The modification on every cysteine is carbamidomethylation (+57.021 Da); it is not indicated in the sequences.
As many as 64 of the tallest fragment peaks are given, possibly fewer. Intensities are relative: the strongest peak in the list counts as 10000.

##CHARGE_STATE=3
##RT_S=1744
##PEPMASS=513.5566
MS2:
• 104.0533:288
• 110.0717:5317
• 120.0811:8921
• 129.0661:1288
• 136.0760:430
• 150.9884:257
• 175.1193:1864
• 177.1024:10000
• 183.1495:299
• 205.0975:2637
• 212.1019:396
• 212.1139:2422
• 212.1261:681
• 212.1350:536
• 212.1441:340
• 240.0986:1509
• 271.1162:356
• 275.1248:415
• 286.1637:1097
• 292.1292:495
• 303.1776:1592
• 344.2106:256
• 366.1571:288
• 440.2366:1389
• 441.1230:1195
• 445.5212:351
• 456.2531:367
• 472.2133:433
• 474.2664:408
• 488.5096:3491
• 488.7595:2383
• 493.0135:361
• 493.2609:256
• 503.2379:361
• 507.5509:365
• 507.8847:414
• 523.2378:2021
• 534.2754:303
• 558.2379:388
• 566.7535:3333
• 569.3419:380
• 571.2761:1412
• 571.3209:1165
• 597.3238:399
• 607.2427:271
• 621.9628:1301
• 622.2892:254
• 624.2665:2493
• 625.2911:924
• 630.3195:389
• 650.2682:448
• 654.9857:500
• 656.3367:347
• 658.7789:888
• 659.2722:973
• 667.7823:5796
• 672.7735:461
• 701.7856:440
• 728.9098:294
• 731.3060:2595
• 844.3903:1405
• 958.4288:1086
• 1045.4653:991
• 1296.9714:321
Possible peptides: {"GFSN(deam)SSNLCMHQR": "confident"}
Molecular formula: C61H95N21O22S2
Theoretical neutral mass: 1537.6402 Da
Precursor error: +5.0 ppm
Explained intensity: 67%
Protein's organism: Homo sapiens
Precursor neutral mass: 1537.648 Da
Order not shown by the fragments: G1-F2
Ion assignments: 104.0533 (imm(M)) | 110.0717 (imm(H)) | 120.0811 (imm(F)) | 175.1193 (y1) | 177.1024 (a2) | 205.0975 (b2) | 292.1292 (b3) | 303.1776 (y2) | 366.1571 (y5(2+)) | 440.2366 (y3) | 445.5212 (y11(3+)) | 507.5509 (precursor-H2O(3+)) | 507.8847 (precursor-H2O(3+) iso1) | 523.2378 (y8(2+)) | 558.2379 (y9-NH3(2+)) | 566.7535 (y9(2+)) | 571.2761 (y4) | 624.2665 (y10(2+)) | 658.7789 (y11-H2O(2+)) | 659.2722 (y11-NH3(2+)) | 667.7823 (y11(2+)) | 731.3060 (y5) | 844.3903 (y6) | 958.4288 (y7) | 1045.4653 (y8)

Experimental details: Taxonomy: Homo sapiens. Conditions of this sample: strain: U2OS; material: cells; method: Q Exactive HF; fraction: F4. The digesting enzyme was trypsin. Precursor fragmentation: HCD.